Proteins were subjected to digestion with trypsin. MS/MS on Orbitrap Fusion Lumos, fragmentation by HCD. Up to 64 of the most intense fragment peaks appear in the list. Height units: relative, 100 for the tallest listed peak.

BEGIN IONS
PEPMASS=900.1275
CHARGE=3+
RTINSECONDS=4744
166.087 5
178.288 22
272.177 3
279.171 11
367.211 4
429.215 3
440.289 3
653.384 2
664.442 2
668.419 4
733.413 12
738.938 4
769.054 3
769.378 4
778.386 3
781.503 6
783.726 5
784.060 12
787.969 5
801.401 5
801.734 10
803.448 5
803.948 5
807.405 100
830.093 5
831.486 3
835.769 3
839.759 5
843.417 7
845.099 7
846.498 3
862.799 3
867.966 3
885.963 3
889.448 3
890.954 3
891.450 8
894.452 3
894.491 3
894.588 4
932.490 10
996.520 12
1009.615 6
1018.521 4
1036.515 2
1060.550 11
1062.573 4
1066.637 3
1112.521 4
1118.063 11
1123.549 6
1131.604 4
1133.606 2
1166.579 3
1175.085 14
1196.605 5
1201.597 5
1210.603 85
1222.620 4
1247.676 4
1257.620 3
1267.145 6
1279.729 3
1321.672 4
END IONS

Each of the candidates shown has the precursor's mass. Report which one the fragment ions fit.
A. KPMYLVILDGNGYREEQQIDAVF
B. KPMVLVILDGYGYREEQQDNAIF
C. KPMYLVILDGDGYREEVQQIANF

B fits best.

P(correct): 99%
Peak annotations: y1 (166.087), y2 (279.171), b6 (668.419), b7 (781.503), b14²⁺ (803.448), b14²⁺+i (803.948), b15²⁺ (867.966), precursor-NH3³⁺ (894.452), b8 (894.588), b16²⁺ (932.490), b17²⁺ (996.520), b9 (1009.615), b18²⁺ (1060.550), b10 (1066.637), b19²⁺ (1118.063), b20-NH3²⁺ (1166.579), b20²⁺ (1175.085), b21-H2O²⁺ (1201.597), b21²⁺ (1210.603), b22²⁺ (1267.145)